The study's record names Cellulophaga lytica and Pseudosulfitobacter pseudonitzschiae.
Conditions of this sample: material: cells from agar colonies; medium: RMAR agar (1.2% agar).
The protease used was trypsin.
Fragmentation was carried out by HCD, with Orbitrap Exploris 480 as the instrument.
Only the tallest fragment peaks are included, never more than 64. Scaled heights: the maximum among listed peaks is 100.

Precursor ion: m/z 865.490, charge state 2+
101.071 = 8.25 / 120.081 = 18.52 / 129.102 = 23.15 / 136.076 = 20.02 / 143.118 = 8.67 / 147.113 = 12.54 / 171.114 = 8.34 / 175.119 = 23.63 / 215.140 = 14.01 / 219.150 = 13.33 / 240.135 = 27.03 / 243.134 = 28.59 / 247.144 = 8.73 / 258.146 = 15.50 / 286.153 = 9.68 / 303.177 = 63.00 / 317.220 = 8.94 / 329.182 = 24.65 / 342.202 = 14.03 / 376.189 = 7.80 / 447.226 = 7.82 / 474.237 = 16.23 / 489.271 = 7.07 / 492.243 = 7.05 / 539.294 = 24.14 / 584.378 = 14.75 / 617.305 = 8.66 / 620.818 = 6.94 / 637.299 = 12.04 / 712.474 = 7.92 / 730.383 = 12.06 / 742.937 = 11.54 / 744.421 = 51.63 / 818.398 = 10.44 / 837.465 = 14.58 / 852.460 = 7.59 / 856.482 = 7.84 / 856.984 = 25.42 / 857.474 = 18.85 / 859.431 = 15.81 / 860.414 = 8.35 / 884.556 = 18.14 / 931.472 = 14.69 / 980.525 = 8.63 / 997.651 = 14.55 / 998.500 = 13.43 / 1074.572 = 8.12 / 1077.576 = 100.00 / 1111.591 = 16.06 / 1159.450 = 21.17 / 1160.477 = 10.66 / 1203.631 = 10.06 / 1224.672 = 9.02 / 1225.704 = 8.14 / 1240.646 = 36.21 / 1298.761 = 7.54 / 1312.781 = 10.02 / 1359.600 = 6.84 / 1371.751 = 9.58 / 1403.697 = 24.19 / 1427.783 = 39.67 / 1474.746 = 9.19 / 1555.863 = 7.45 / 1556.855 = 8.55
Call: IEVFLLRELNAEQR, 0.90
Molecular formula: C77H128N22O23; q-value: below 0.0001; Neutral mass: 1728.965 Da; Order not fixed by the main ion series: I1-E2, L5-R7, N10-A11
Ions assigned:
303.177  y2
744.421  y12++
1427.783  b12
243.134  b2
175.119  y1
120.081  imm. F
1111.591  y9-NH3
859.431  y7
342.202  b3
215.140  a2
998.500  y8-NH3
730.383  y6
286.153  y2-NH3
1371.751  y11-NH3
1224.672  y10-NH3
617.305  y5
1556.855  b13 isotope
101.071  imm. Q
856.482  prec-H2O++
376.189  int. EVF
1298.761  b11
1555.863  b13
489.271  b4